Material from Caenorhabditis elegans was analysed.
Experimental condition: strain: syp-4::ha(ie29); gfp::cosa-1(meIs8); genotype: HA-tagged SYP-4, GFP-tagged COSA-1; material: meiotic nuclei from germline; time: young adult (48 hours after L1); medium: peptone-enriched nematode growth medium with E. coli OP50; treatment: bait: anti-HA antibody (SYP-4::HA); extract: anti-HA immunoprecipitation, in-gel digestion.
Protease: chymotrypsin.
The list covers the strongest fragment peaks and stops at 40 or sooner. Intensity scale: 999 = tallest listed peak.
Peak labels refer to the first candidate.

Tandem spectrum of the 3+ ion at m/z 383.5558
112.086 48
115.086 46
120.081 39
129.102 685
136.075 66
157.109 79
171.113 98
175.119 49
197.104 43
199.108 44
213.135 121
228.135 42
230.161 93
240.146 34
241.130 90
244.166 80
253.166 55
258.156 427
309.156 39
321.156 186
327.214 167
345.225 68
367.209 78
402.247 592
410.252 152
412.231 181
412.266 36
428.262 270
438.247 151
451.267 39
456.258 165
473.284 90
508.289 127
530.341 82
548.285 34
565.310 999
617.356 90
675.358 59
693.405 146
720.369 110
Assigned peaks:
  451.267 y3 +IRY
  508.289 y4 +G
  565.310 y5 +G
  693.405 y6 +K
  258.156 b2 +RT
  456.258 b4 +PT
  321.156 y2-NH3
  548.285 y5-NH3
  240.146 b2-H2O
  241.130 b2-NH3
  438.247 b4-H2O
  230.161 a2
  327.214 a3
  428.262 a4
  171.113 internal-GI
  199.108 internal-TP
  228.135 internal-GGI
  112.086 imm R-NH3
  136.075 imm Y
Best match: RTPTKGGIRY
Match confidence: confident
Alternative assignments: none close
Chemical formula: C50H85N17O14 | Calculated monoisotopic mass: 1147.6462 Da | Precursor mass error: -0.5 ppm | Explained intensity: 54% | Protein's organism: Caenorhabditis elegans | Precursor neutral mass: 1147.646 Da | Specificity: one end was not made by the enzyme